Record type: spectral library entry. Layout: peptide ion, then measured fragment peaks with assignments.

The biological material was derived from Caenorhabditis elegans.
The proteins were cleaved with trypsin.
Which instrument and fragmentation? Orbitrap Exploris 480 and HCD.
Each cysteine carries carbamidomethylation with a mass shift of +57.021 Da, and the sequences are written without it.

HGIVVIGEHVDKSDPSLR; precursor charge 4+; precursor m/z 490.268
peak 120.080 16
peak 129.102 11
peak 136.075 10
peak 138.054 4
peak 143.117 6
peak 147.112 8
peak 159.112 6
peak 171.112 4
peak 173.127 23
peak 175.118 20 [y1]
peak 183.112 7
peak 187.107 4
peak 191.117 9
peak 195.087 12 [b2]
peak 199.179 27
peak 201.122 33
peak 227.174 10
peak 235.143 12
peak 236.646 19 [y4^2]
peak 244.164 8
peak 263.138 10
peak 270.182 4 [internal GIV]
peak 282.179 25
peak 288.201 28 [y2]
peak 290.148 7
peak 300.191 5
peak 308.171 9 [b3]
peak 324.129 6 [internal GEH]
peak 341.660 4
peak 375.234 6 [y3]
peak 385.536 4
peak 390.697 6
peak 407.238 20 [b4]
peak 419.185 16
peak 454.277 5 [y4-H2O]
peak 471.759 5 [b9^2]
peak 472.285 68 [y4]
peak 496.257 17 [b14^3]
peak 504.276 5
peak 506.307 20 [b5]
peak 518.254 42
peak 527.787 4
peak 528.289 4
peak 577.298 7 [y10^2]
peak 578.809 7 [b11^2]
peak 587.319 5
peak 639.304 8
peak 648.351 4
peak 649.356 6
peak 650.358 7
peak 670.330 16 [y12^2]
peak 681.317 100
peak 726.873 10 [y13^2]
peak 752.390 28
peak 760.376 7
peak 776.410 6 [y14^2]
peak 780.386 57
peak 805.458 6 [b8]
peak 849.415 4
peak 865.466 4
peak 867.416 52
peak 868.404 16
peak 877.413 7
peak 917.470 6 [y8]
Assignment confidence: 99%

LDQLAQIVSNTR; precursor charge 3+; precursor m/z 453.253
peak 120.080 44
peak 129.102 98
peak 130.085 24
peak 141.101 8
peak 143.081 5
peak 143.117 15
peak 147.112 39
peak 157.133 11
peak 159.091 6
peak 169.133 8
peak 171.112 22
peak 175.118 15 [y1]
peak 183.112 26
peak 185.127 8
peak 187.107 52
peak 189.068 7
peak 191.118 7
peak 197.127 5
peak 201.122 46 [a2]
peak 215.102 26
peak 227.102 7
peak 229.117 54 [b2]
peak 242.149 12
peak 244.093 7
peak 260.105 9
peak 260.195 33
peak 276.170 20
peak 286.139 26
peak 313.185 6 [internal QLA]
peak 356.145 14
peak 357.175 34 [b3]
peak 372.216 10
peak 389.234 7
peak 428.213 11 [internal DQLA]
peak 436.228 14 [y8-NH3^2]
peak 445.748 8
peak 469.228 14
peak 470.258 12 [b4]
peak 477.240 63 [y4]
peak 481.267 31
peak 484.241 6
peak 516.691 6
peak 516.787 86
peak 518.278 6
peak 535.299 16
peak 541.301 8 [b5]
peak 566.321 43
peak 576.308 44 [y5]
peak 597.320 10
peak 615.331 100
peak 623.835 51
peak 648.377 7
peak 669.356 14 [b6]
peak 689.392 18 [y6]
peak 702.338 6
peak 719.414 9
peak 743.425 36
peak 744.394 8
peak 773.383 13
peak 872.452 7
peak 890.495 37
peak 961.531 35
peak 987.479 8
peak 1032.577 30
Assignment confidence: 99%

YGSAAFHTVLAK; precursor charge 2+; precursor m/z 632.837
peak 129.102 30 [y1-H2O]
peak 130.065 9
peak 130.086 21 [y1-NH3]
peak 136.075 100 [immonium Y]
peak 147.112 46 [y1]
peak 157.060 14
peak 175.119 12
peak 193.097 14 [a2]
peak 198.086 6
peak 199.180 7
peak 200.138 7 [y2-H2O]
peak 201.123 7 [y2-NH3]
peak 218.149 34 [y2]
peak 221.091 34 [b2]
peak 270.123 8
peak 287.134 9 [internal GSAA]
peak 288.133 21
peak 290.113 18 [b3-H2O]
peak 298.117 23
peak 307.143 7
peak 308.122 26 [b3]
peak 316.128 31
peak 331.232 14 [y3]
peak 333.154 8
peak 361.148 13 [b4-H2O]
peak 369.192 6
peak 379.163 7 [b4]
peak 397.185 20
peak 408.243 6 [y7^2]
peak 415.196 7
peak 430.298 11 [y4]
peak 443.758 8 [y8^2]
peak 450.197 7 [b5]
peak 479.275 15 [y9^2]
peak 513.786 7 [y10-H2O^2]
peak 522.793 27 [y10^2]
peak 525.244 7
peak 531.350 20 [y5]
peak 542.298 8 [y11-H2O^2]
peak 551.304 37 [y11^2]
peak 592.267 23
peak 615.312 9
peak 623.833 20 [precursor-H2O^2]
peak 668.407 35 [y6]
peak 669.388 15
peak 714.354 7
peak 723.307 16
peak 734.328 10 [b7]
peak 740.403 6
peak 780.326 58
peak 815.473 46 [y7]
peak 835.367 9 [b8]
peak 851.365 85
peak 886.513 40 [y8]
peak 916.433 10 [b9-H2O]
peak 934.442 9 [b9]
peak 950.429 39
peak 957.546 18 [y9]
peak 958.535 15
peak 1044.577 18 [y10]
peak 1045.594 11
peak 1047.524 17 [b10]
peak 1101.594 28 [y11]
peak 1118.567 12 [b11]
Assignment confidence: 99%